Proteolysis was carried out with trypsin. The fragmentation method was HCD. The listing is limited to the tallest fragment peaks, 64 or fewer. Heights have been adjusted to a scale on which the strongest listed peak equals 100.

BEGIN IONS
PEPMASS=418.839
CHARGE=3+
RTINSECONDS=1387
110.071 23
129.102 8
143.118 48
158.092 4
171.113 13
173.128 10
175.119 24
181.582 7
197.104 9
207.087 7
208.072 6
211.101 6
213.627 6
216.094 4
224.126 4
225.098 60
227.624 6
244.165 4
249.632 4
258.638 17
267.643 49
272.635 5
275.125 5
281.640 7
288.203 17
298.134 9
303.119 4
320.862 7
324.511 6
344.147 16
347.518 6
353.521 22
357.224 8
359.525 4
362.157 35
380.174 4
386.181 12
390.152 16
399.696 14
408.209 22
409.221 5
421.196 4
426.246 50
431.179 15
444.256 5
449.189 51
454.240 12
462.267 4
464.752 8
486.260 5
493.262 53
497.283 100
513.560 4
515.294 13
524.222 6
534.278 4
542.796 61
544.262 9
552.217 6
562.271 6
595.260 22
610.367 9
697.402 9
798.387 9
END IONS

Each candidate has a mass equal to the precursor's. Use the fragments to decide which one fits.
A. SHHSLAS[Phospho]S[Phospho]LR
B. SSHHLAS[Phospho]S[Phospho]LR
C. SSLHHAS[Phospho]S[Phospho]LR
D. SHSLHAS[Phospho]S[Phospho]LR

A - SHHSLAS[Phospho]S[Phospho]LR. A count of matched b and y ions gives 8 for A, 6 for B, 4 for C and 5 for D.

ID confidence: fairly high, 95%
Ion assignments: 225.098 -> b2, 449.189 -> b4, 362.157 -> b3, 175.119 -> y1, 110.071 -> immonium H, 595.260 -> y5-H3PO4, 288.203 -> y2, 344.147 -> b3-H2O, 431.179 -> b4-H2O, 386.181 -> parent-H3PO4³⁺, 544.262 -> b5-H2O, 197.104 -> a2, 298.134 -> y5-H3PO4²⁺, 357.224 -> y3-H3PO4, 181.582 -> b3²⁺, 281.640 -> b5²⁺, 207.087 -> b2-H2O, 562.271 -> b5, 524.222 -> y4-H3PO4, 409.221 -> int(HSLA), 272.635 -> b5-H2O²⁺, 534.278 -> a5, 421.196 -> a4, 158.092 -> y1-NH3, 216.094 -> b4-H2O²⁺